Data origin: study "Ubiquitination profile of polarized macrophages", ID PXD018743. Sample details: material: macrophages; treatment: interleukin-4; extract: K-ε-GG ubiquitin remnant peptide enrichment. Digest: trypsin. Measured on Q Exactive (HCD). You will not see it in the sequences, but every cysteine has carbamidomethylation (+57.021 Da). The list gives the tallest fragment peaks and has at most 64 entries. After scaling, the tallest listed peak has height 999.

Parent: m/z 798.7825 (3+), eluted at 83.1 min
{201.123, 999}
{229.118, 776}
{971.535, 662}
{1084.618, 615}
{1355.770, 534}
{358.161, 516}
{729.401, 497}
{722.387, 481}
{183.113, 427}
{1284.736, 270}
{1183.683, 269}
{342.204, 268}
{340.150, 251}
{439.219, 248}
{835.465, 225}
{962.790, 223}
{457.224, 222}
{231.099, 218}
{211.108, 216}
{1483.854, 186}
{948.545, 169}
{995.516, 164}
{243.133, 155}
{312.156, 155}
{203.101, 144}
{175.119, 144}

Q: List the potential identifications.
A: EVEVVEIIQATVIK[+114.0429]QNQALR - 99%

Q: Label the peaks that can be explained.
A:
m/z 175.119: y1
m/z 201.123: a2
m/z 211.108: b2-18
m/z 229.118: b2
m/z 243.133: EI internal
m/z 340.150: b3-18
m/z 342.204: VEI internal
m/z 358.161: b3
m/z 439.219: b4-18
m/z 457.224: b4
m/z 729.401: y6
m/z 971.535: y7
m/z 1084.618: y8
m/z 1183.683: y9
m/z 1284.736: y10
m/z 1355.770: y11

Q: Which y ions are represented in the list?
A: y1, y6, y7, y8, y9, y10 and y11.

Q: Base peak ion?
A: At m/z 201.123 the ion is a2, which denotes the first 2 residues (EV), charge 1+, minus CO.

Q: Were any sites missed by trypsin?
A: The peptide contains none.

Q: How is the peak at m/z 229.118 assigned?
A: The peak at m/z 229.118 is the ion b2, which here means the first 2 residues (EV), charge 1+.